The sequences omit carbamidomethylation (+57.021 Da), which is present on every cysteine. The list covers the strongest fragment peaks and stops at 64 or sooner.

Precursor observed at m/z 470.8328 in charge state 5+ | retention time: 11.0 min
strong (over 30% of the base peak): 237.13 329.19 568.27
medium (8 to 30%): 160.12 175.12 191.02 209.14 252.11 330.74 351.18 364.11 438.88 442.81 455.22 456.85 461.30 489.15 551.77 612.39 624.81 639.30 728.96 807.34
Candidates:
1. VHNPGHSHVHLPERN[Deamidated]GHDPGR | 85%
Calculated monoisotopic mass: 2349.1224 Da
Precursor mass error: +2.2 ppm
Intensity explained: 63%
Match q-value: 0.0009
From protein: Zinc transporter ZIP10 (SLC39A10, Q9ULF5)
Organism: Homo sapiens
Neutral mass: 2349.128 Da
Order not shown by the fragments: V1-H2, P4-H10, P12-E13, R14-D18, P19-G20
Identified fragments: [(175.12, "y1 +R"), (329.19, "y3 +PG"), (455.22, "y8++"), (568.27, "y10++ +PE"), (624.81, "y11++ +L"), (237.13, "b2 +VH"), (351.18, "b3 +N"), (551.77, "b10++"), (209.14, "a2"), (252.11, "HN internal")]

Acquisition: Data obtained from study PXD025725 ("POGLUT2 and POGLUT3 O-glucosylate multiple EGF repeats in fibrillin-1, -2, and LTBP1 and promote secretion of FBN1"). Organism of origin: Homo sapiens. Sample details: strain: HEK293T; material: recombinant protein purified from conditioned medium; genotype: wild type; protein: FBN1 N-terminal fragment. Protein digestion was performed with trypsin. Tandem mass spectra were obtained on Q Exactive by means of HCD fragmentation.